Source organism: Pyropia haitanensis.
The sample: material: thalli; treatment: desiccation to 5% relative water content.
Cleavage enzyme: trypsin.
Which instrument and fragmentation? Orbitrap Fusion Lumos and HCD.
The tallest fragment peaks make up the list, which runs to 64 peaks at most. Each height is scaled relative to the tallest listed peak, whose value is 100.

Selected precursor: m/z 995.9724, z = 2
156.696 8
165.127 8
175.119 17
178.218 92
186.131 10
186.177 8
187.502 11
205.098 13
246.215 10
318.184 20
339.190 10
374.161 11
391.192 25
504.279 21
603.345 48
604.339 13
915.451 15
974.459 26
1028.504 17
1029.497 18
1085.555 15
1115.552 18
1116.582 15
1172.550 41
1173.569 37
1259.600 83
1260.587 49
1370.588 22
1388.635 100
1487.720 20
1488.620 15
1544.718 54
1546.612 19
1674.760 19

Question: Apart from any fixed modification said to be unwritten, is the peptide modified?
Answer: No modification to report.

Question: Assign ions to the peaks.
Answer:
mz,ion
1388.635,y12
1259.600,y11
1544.718,y14
603.345,y5
1172.550,y10
391.192,y3
1370.588,b13-H2O
504.279,y4
318.184,b3
1487.720,y13
1115.552,y9
175.119,y1
1028.504,y8
205.098,b2
374.161,y3-NH3

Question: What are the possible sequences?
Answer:
- FGIEGVESGSYFDVLSER 0.99

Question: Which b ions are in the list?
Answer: b2 and b3.

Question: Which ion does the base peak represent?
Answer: m/z 1388.635 is identified as y12, representing the last 12 residues (ESGSYFDVLSER), charge 1+.